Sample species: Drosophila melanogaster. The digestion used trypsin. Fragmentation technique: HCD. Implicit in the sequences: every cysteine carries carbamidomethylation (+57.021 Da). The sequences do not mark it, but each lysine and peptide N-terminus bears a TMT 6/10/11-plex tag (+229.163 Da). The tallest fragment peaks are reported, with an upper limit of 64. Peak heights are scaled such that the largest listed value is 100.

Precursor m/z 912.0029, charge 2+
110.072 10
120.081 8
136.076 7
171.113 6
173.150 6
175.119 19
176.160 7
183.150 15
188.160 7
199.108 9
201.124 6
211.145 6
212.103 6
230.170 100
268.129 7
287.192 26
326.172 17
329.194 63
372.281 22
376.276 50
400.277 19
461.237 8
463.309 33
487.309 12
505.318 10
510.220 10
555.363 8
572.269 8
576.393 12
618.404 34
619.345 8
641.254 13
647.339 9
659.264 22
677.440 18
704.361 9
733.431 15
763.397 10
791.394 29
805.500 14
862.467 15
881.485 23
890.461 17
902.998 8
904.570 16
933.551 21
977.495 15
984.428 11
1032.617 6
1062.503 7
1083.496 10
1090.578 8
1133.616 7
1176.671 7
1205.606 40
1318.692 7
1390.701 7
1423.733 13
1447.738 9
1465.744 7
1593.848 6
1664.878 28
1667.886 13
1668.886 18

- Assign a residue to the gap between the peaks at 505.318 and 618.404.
  The separation is 113.086, consistent with leucine or isoleucine (L/I) at residue mass 113.084.

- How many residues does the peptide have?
  13 residues.

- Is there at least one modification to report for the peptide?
  No, none.

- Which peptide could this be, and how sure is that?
  GISCGSVSLDLEK
How sure: 0.99
Alternative assignments: nothing close

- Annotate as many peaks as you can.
  230.170 -> intact tag | 287.192 -> b_1 | 372.281 -> a_2 | 376.276 -> y_1 | 400.277 -> b_2 | 487.309 -> b_3 | 505.318 -> y_2 | 618.404 -> y_3 | 619.345 -> a_4 | 647.339 -> b_4 | 704.361 -> b_5 | 733.431 -> y_4 | 763.397 -> a_6 | 791.394 -> b_6 | 862.467 -> a_7 | 890.461 -> b_7 | 902.998 -> precursor-18^2 | 933.551 -> y_6 | 977.495 -> b_8 | 1032.617 -> y_7 | 1090.578 -> b_9 | 1176.671 -> y_9 | 1205.606 -> b_10 | 1318.692 -> b_11 | 1423.733 -> y_11 | 1447.738 -> b_12